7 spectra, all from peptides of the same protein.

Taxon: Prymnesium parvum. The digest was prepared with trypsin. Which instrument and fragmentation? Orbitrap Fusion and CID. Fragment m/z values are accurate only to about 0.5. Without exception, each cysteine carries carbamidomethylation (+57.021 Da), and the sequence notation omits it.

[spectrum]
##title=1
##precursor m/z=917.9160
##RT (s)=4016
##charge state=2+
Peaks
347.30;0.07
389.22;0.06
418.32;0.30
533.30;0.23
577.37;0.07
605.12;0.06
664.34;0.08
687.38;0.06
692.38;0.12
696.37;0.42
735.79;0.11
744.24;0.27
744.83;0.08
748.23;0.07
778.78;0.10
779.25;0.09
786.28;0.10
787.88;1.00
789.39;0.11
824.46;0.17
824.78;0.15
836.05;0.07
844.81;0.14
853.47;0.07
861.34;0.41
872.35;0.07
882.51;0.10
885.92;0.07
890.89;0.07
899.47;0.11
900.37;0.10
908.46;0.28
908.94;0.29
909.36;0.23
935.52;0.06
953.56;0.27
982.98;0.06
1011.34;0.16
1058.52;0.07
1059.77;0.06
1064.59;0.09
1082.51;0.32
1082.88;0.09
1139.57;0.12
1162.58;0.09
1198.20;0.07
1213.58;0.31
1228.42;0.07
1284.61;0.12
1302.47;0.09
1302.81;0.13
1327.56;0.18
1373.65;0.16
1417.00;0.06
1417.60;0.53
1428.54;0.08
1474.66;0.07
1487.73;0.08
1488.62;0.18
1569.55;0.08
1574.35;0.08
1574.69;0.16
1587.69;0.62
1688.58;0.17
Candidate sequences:
1. IFSNCMEEKYDAVTK | near certain, 99%
Ion assignments: 347.30 = y3+, 418.32 = y4+, 533.30 = y5+, 605.12 = b5-NH3+, 687.38 = y11++, 696.37 = y6+, 744.24 = y12++, 787.88 = y13++, 824.46 = y7+, 861.34 = y14++, 908.94 = p-H2O++, 935.52 = y8-H2O+, 953.56 = y8+, 1011.34 = b8+, 1064.59 = y9-H2O+, 1082.51 = y9+, 1139.57 = b9+, 1213.58 = y10+, 1284.61 = b10-H2O+, 1302.47 = b10+, 1373.65 = y11+, 1417.60 = b11+, 1487.73 = y12+, 1488.62 = b12+, 1574.69 = y13+, 1587.69 = b13+

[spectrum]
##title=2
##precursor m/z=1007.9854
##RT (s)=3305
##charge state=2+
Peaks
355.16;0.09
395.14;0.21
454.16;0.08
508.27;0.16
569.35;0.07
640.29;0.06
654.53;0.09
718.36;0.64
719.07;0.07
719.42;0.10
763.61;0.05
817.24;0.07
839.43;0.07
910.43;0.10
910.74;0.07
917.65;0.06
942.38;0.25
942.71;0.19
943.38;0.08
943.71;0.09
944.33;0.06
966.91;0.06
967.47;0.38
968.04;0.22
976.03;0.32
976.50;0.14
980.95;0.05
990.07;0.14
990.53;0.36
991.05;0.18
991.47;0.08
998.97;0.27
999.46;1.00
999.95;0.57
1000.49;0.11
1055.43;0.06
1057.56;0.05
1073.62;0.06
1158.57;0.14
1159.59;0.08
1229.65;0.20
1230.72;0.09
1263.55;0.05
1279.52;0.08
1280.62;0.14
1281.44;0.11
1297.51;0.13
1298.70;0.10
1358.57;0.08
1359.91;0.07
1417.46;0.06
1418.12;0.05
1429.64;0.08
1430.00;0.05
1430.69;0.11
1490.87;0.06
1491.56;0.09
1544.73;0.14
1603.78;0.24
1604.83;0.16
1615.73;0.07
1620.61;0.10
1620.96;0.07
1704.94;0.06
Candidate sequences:
1. QGTIADAEATDSHPIITM[Oxidation]K | near certain, 99%
Ion assignments: 395.14 = y3+, 454.16 = b5-NH3+, 508.27 = y4+, 569.35 = b6-NH3+, 640.29 = b7-NH3+, 718.36 = y6+, 839.43 = b9-H2O+, 942.38 = y8+, 999.46 = p-H2O++, 999.95 = p-NH3++, 1055.43 = b11-H2O+, 1057.56 = y9+, 1073.62 = b11+, 1158.57 = y10+, 1159.59 = y10+ isotope, 1229.65 = y11+, 1230.72 = y11+ isotope, 1279.52 = b13-H2O+, 1280.62 = b13-NH3+, 1281.44 = b13-NH3+ isotope, 1297.51 = b13+, 1298.70 = b13+ isotope, 1358.57 = y12+, 1429.64 = y13+, 1544.73 = y14+, 1603.78 = b16-NH3+, 1604.83 = b16-NH3+ isotope, 1615.73 = y15+, 1620.96 = b16+, 1704.94 = b17-NH3+

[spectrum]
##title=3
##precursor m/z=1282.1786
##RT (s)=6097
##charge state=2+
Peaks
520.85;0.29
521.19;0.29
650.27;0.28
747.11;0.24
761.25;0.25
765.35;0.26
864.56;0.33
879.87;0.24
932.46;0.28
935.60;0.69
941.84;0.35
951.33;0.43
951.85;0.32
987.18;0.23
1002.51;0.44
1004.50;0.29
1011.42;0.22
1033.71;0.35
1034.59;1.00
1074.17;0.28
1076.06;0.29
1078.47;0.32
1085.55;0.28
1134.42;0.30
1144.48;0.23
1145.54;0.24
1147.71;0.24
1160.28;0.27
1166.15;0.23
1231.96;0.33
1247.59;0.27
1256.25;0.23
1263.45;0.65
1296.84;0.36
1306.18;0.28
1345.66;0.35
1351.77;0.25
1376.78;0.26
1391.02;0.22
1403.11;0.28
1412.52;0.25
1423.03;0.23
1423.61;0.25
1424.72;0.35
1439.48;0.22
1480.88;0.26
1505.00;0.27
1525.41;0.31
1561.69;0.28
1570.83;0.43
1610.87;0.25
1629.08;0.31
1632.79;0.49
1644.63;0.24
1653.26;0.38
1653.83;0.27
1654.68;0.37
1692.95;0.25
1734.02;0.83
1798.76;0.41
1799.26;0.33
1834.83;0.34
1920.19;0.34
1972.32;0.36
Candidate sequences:
1. KTEAVDSVTAGNTAALVGIDQYLVK | near certain, 99%
Ion assignments: 650.27 = y5+, 765.35 = y6+, 935.60 = y8+, 1002.51 = b10+, 1034.59 = y9+, 1147.71 = y10+, 1345.66 = b14+, 1391.02 = y13+, 1505.00 = y14+, 1561.69 = y15+, 1610.87 = b17-H2O+, 1629.08 = b17+, 1632.79 = y16+, 1734.02 = y17+, 1798.76 = b19+, 1920.19 = y19+

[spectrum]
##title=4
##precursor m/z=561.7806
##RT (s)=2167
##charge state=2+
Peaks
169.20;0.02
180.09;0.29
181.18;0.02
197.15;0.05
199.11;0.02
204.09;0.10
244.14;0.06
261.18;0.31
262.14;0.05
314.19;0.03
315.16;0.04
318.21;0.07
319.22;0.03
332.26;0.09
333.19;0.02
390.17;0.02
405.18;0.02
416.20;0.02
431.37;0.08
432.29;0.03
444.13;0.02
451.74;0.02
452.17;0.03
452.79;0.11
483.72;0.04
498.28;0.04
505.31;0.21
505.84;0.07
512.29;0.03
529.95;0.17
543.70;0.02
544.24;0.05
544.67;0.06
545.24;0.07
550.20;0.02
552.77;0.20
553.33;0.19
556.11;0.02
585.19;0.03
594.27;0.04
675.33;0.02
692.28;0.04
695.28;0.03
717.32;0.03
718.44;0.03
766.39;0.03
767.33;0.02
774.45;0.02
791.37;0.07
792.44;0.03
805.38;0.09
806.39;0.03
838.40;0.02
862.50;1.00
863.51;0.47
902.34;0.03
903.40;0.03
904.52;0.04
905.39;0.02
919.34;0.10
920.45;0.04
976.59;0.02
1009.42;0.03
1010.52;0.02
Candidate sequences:
1. IM[Oxidation]GPNYVQGK | near certain, 99%
Ion assignments: 204.09 = y2+, 261.18 = b2+, 314.19 = y3-H2O+, 315.16 = y3-NH3+, 318.21 = b3+, 332.26 = y3+, 431.37 = y4+, 432.29 = y4+ isotope, 505.31 = y9++, 512.29 = b5-NH3+, 552.77 = p-H2O++, 594.27 = y5+, 675.33 = b6-NH3+, 692.28 = b6+, 774.45 = b7-NH3+, 791.37 = b7+, 792.44 = b7+ isotope, 805.38 = y7+, 806.39 = y7+ isotope, 862.50 = y8+, 863.51 = y8+ isotope, 919.34 = b8+, 920.45 = b8+ isotope, 976.59 = b9+, 1009.42 = y9+, 1010.52 = y9+ isotope

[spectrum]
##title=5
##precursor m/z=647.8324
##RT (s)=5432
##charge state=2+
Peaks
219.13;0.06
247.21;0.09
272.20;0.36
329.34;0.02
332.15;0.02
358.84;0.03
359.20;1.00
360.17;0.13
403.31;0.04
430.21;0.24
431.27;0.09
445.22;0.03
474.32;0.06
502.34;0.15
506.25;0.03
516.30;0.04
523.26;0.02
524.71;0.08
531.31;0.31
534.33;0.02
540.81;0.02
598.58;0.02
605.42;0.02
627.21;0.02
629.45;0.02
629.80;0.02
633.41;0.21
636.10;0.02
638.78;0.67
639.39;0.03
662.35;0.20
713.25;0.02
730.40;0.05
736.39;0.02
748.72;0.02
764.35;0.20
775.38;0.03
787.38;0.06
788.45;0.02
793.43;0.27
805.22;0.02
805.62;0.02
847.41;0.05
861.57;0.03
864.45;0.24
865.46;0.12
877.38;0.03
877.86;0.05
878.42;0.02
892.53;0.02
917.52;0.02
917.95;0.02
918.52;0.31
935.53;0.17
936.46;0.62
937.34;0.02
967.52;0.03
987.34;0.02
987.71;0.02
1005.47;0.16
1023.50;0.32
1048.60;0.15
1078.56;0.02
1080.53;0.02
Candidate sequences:
1. VFLAAMMTASPR | near certain, 99%
Ion assignments: 219.13 = a2+, 247.21 = b2+, 272.20 = y2+, 359.20 = y3+, 403.31 = a4+, 430.21 = y4+, 431.27 = b4+, 474.32 = a5+, 502.34 = b5+, 524.71 = y10++, 531.31 = y5+, 605.42 = a6+, 633.41 = b6+, 638.78 = p-H2O++, 662.35 = y6+, 736.39 = a7+, 764.35 = b7+, 775.38 = y7-H2O+, 793.43 = y7+, 864.45 = y8+, 865.46 = b8+, 917.52 = y9-H2O+, 918.52 = b9-H2O+, 935.53 = y9+, 936.46 = b9+, 937.34 = b9+ isotope, 1005.47 = b10-H2O+, 1023.50 = b10+, 1048.60 = y10+

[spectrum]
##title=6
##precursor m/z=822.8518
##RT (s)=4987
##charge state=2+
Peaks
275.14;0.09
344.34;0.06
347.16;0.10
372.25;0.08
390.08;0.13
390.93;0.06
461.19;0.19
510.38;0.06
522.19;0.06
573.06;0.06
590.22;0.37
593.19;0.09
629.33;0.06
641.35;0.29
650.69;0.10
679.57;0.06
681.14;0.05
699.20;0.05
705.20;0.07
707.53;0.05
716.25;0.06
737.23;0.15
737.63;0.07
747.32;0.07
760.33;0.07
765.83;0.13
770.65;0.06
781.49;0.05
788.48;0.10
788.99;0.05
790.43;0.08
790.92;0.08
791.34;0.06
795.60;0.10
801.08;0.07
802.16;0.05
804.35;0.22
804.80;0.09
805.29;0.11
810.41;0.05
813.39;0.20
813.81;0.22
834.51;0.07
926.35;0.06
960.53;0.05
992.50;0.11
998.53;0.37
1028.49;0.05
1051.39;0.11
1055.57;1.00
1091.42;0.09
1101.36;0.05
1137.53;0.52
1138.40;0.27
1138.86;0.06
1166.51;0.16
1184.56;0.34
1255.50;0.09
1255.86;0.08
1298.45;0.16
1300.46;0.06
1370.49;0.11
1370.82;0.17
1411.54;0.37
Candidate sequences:
1. NCDAEGPLM[Oxidation]MYISK | very likely, 95%
Ion assignments: 275.14 = b2+, 347.16 = y3+, 372.25 = b3-H2O+, 390.08 = b3+, 461.19 = b4+, 510.38 = y4+, 573.06 = b5-NH3+, 590.22 = b5+, 629.33 = b6-H2O+, 641.35 = y5+, 716.25 = a7+, 765.83 = y13++, 788.48 = y6+, 813.81 = p-H2O++, 998.53 = y8+, 1055.57 = y9+, 1166.51 = y10-H2O+, 1184.56 = y10+, 1255.50 = y11+, 1298.45 = b11+, 1370.82 = y12+, 1411.54 = b12+

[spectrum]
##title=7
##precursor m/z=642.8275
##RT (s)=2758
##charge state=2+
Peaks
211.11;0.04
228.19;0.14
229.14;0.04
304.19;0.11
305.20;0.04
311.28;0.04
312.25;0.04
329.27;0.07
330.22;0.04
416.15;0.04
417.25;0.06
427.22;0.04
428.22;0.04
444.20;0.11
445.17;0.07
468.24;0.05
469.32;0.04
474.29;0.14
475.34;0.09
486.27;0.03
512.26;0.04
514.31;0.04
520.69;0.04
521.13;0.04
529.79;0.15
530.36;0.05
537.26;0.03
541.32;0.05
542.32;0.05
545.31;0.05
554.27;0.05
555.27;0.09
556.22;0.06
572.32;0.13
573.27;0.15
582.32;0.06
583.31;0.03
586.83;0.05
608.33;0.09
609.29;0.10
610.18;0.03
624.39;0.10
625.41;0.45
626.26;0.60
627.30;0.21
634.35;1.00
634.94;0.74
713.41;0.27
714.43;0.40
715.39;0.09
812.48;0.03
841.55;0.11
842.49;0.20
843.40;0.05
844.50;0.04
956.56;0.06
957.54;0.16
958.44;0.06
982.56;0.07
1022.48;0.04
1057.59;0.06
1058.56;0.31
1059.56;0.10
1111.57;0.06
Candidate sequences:
1. LNTDQAPAGLER | near certain, 99%
Ion assignments: 211.11 = b2-NH3+, 228.19 = b2+, 304.19 = y2+, 311.28 = b3-H2O+, 329.27 = b3+, 416.15 = a4+, 417.25 = y3+, 427.22 = b4-NH3+, 444.20 = b4+, 474.29 = y4+, 545.31 = y5+, 554.27 = b5-H2O+, 555.27 = b5-NH3+, 572.32 = b5+, 624.39 = y6-H2O+, 625.41 = b6-H2O+ or y6-NH3+, 626.26 = b6-NH3+, 627.30 = b6-NH3+ isotope, 713.41 = y7+, 841.55 = y8+, 956.56 = y9+, 1057.59 = y10+

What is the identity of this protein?
Tr-type G domain-containing protein (AB1Y20_000861, A0AB34K9V7).

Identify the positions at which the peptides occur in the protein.
LNTDQAPAGLER (268-279), IFSNCMEEKYDAVTK (292-306), NCDAEGPLMMYISK (379-392), IMGPNYVQGK (421-430), KTEAVDSVTAGNTAALVGIDQYLVK (449-473), QGTIADAEATDSHPIITMK (474-492), VFLAAMMTASPR (730-741).

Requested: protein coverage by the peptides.
12% coverage, from 107 of 861 residues.